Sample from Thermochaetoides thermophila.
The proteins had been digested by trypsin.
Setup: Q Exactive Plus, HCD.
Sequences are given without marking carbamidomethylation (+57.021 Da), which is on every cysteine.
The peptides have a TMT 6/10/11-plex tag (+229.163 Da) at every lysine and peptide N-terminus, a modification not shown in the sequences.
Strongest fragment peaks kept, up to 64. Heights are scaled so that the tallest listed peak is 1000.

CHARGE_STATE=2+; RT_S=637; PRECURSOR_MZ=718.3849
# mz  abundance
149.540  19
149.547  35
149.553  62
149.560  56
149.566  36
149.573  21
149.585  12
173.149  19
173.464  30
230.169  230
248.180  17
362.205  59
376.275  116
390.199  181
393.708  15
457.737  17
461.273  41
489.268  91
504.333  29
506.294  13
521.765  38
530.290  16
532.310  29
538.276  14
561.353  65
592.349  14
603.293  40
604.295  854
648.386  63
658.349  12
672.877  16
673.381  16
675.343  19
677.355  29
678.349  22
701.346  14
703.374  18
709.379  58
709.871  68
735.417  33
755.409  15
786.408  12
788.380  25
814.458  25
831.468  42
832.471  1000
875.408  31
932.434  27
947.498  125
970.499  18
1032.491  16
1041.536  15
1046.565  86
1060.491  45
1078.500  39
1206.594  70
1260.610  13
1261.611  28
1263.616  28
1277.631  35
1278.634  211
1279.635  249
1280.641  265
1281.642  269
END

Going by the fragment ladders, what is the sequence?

Converting the precursor at m/z 718.3849 (2+) to neutral mass gives 1434.755 Da.

Beginning at water plus a proton (19.018), read the y ions from the C-terminus:
y1 376.275: +357.257 = K(+229.16)
y2 504.333: +128.058 = Q
y3 561.353: +57.020 = G
y4 648.386: +87.033 = S
y5 735.417: +87.031 = S
y6 832.471: +97.054 = P
y7 947.498: +115.027 = D
y8 1046.565: +99.067 = V
Subtracting the last y ion from MH+: 389.20 = C(+57.02) with the terminal +229.16

From the N-terminus, the b series, with one proton (1.007) as its origin:
b1 390.199: +389.192 = C(+57.02) with the terminal +229.16
b2 489.268: +99.069 = V
b3 604.295: +115.027 = D
b4 701.346: +97.051 = P
b5 788.380: +87.034 = S
b6 875.408: +87.028 = S
b7 932.434: +57.026 = G
b8 1060.491: +128.057 = Q
Delta mass, final b ion to full peptide (MH+ minus water): 357.26 = K(+229.16)

We match the spectrum to CVDPSSGQK, calculated mass 1434.754 Da.

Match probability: 0.99
Peak annotations: {"230.169": "intact tag", "362.205": "a1", "376.275": "y1", "390.199": "b1", "461.273": "a2", "489.268": "b2", "504.333": "y2", "561.353": "y3", "604.295": "b3", "648.386": "y4", "701.346": "b4", "709.379": "prec-H2O 2+", "709.871": "prec-NH3 2+", "735.417": "y5", "788.380": "b5", "814.458": "y6-H2O", "832.471": "y6", "875.408": "b6", "932.434": "b7", "947.498": "y7", "1032.491": "a8", "1046.565": "y8", "1060.491": "b8"}